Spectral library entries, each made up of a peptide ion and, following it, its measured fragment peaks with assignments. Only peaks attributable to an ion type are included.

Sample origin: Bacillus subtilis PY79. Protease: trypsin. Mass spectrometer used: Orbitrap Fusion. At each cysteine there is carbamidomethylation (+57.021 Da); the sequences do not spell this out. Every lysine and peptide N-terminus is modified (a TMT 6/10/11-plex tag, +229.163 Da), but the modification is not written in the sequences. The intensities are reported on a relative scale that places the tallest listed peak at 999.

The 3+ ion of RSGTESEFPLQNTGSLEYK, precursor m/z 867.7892
(976.492, 999)[b7] (1123.562, 641)[b8] (1095.566, 412)[a8] (539.341, 368)[y2] (230.171, 315)[intact tag] (376.277, 281)[y1] (668.384, 273)[y3] (948.497, 263)[a7] (925.522, 258)[y6] (1305.703, 241)[a10]
(610.811, 202)[b9²⁺] (1333.692, 164)[b10] (781.468, 162)[y4] (1575.798, 150)[b12] (760.418, 145)[b5] (1461.760, 136)[b11] (1140.614, 136)[y8] (1026.570, 134)[y7] (183.150, 120)[internal-PL-CO] (1106.538, 81)[b8-NH3]
(959.468, 73)[b7-NH3] (650.372, 69)[y3-H2O] (339.204, 68)[internal-PLQ] (732.424, 65)[a5] (1433.765, 61)[a11] (211.145, 59)[internal-PL] (424.228, 53)[b6²⁺] (1251.645, 48)[y9-NH3] (479.745, 45)[b7-H2O²⁺] (830.421, 43)[b6-NH3]
(101.071, 41)[immonium Q] (743.391, 38)[b5-NH3] (958.482, 37)[b7-H2O] (136.076, 36)[immonium Y] (847.451, 35)[b6] (1105.551, 30)[b8-H2O] (614.346, 26)[b4-NH3] (1268.668, 25)[y9]
Certainty: 0.99

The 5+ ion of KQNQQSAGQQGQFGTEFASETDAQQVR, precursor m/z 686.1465
(1172.681, 999)[b6] (1428.794, 507)[b9] (1300.740, 427)[b8] (1154.662, 385)[b6-H2O] (601.344, 335)[y5] (957.589, 299)[b4] (120.081, 280)[immonium F] (817.418, 277)[y7] (716.370, 244)[y6] (1144.686, 243)[a6]
(1613.877, 242)[b11] (1741.935, 240)[b12] (1033.493, 206)[y9] (1556.857, 175)[b10] (929.599, 175)[a4] (1400.803, 157)[a9] (530.306, 120)[y4] (175.119, 116)[y1] (230.171, 110)[intact tag] (1724.909, 99)[b12-NH3]
(186.088, 95)[internal-GQ] (1104.528, 94)[y10] (715.487, 89)[b2] (402.247, 87)[y3] (1713.939, 83)[a12] (1596.844, 79)[b11-NH3] (415.268, 77)[b3²⁺] (946.461, 73)[y8] (587.430, 71)[b1] (101.071, 71)[immonium Q]
(1539.831, 64)[b10-NH3] (1411.778, 51)[b9-NH3] (217.082, 51)[internal-SE] (274.188, 50)[y2] (1015.482, 47)[y9-H2O]
Certainty: 0.99

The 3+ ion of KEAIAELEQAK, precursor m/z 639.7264
(1100.675, 999)[b6] (230.171, 796)[intact tag] (376.277, 657)[y1] (971.634, 501)[b5] (787.511, 483)[b3] (900.595, 376)[b4] (447.315, 346)[y2] (1917.169, 334)[precursor] (872.601, 330)[a4] (716.473, 307)[b2]
(1072.683, 266)[a6] (1342.803, 241)[b8] (704.416, 209)[y4] (575.374, 167)[y3] (759.523, 139)[a3] (1017.580, 136)[y7] (607.384, 133)[b7²⁺] (817.500, 133)[y5] (558.347, 130)[y3-NH3] (1470.860, 117)[b9]
(688.477, 105)[a2] (946.545, 92)[y6]
Certainty: 0.99

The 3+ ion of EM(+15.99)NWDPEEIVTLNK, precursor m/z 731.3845
(921.401, 999)[b5] (857.402, 645)[b5-CH4SO] (490.321, 594)[y2] (230.171, 557)[intact tag] (704.453, 476)[y4] (376.277, 429)[y1] (356.147, 294)[internal-PEE] (603.405, 254)[y3] (1276.539, 228)[b8] (803.522, 196)[y5]
(806.374, 126)[b4] (778.378, 121)[a4] (1212.540, 114)[b8-CH4SO] (620.294, 105)[b3] (1147.495, 103)[b7] (473.294, 87)[y2-NH3] (904.380, 77)[b5-NH3] (1083.496, 64)[b7-CH4SO] (359.214, 63)[b1] (102.055, 58)[immonium E]
(556.295, 53)[b3-CH4SO] (742.380, 51)[b4-CH4SO] (159.092, 46)[immonium W] (1018.455, 44)[b6] (916.606, 43)[y6]
Certainty: 0.99